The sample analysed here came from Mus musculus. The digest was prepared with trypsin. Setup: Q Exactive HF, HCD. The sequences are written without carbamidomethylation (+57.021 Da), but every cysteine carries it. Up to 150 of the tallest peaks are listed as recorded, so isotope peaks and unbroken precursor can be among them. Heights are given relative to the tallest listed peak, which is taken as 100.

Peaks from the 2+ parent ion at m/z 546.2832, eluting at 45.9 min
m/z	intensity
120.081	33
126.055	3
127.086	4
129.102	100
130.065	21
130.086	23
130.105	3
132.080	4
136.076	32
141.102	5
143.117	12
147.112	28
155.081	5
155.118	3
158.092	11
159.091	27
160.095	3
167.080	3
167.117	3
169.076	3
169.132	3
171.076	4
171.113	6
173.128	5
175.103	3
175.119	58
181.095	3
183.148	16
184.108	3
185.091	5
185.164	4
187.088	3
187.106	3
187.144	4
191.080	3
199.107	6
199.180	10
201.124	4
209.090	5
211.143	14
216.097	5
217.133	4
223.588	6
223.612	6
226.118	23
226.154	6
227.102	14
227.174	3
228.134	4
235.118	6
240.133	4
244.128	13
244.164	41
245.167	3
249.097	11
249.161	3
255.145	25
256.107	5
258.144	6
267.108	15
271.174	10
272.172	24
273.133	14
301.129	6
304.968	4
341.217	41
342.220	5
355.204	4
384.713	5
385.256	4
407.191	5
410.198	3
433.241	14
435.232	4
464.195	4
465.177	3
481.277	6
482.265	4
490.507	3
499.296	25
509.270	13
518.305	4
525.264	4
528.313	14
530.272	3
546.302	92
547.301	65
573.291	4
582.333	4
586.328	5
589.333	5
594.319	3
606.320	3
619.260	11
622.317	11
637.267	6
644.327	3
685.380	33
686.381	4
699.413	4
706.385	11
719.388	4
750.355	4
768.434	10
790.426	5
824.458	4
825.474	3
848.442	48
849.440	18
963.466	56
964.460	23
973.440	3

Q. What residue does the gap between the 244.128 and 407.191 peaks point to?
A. With a residue mass of 163.063, tyrosine (Y) matches the gap of 163.063.

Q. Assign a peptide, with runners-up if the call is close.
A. KDYWNLPR
Assignment confidence: very high, 99%

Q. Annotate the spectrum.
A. immonium Y 136.08; y1-NH3 158.09; immonium W 159.09; immonium W M+1 160.10; y1 175.12; b2-H2O 226.12; b2-NH3 227.10; b2 244.13; y2-NH3 255.15; y2 272.17; y3 385.26; b3 407.19; internal YWN 464.20; internal DYW 465.18; y4-NH3 482.27; y4 499.30; y5 685.38; y5 M+1 686.38; y6 848.44; y6 M+1 849.44; y7 963.47

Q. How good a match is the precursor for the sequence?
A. Computed m/z 546.2853, giving -3.8 ppm error.